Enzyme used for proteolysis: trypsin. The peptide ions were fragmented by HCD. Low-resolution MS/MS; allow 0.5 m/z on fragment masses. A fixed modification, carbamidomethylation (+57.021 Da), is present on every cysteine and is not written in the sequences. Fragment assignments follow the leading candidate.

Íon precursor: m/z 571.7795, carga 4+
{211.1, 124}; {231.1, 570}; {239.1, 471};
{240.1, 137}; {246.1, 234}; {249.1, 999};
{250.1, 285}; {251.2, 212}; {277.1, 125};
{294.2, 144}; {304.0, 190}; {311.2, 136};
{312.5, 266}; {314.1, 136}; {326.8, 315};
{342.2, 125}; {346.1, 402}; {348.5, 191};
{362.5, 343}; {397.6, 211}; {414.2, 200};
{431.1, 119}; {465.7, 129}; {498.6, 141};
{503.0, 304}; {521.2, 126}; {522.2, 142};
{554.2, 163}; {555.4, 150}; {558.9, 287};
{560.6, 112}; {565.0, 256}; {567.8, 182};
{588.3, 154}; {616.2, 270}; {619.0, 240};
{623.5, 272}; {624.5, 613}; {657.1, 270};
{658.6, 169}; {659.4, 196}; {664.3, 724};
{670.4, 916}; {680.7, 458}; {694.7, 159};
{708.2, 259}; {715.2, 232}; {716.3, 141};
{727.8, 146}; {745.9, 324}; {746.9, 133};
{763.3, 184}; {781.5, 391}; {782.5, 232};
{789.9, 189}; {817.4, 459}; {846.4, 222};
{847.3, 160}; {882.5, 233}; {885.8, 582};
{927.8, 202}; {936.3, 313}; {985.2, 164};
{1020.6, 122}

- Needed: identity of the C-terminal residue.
  K, that is, lysine.

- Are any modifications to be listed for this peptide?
  Nope.

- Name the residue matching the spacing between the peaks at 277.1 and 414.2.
  Gap of 137.1 observed, consistent with residue mass 137.1 for histidine (H).

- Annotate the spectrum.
  y2 +VK 246.1
y4 +NA 431.1
y12^2 745.9
y15^2 +HAA 885.8
y16^2 +T 936.3
y17^3 +H 670.4
b2 +YI 277.1
b3 +H 414.2
b5^2 +TH 326.8
b10^2 588.3
a2 249.1
b6^2 or y6^2 362.5
y11^2 or b17^3 680.7
y13^2 or b13^2 781.5

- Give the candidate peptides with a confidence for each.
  {"YIHTHAAMLHRDDYENAVK": "99%"}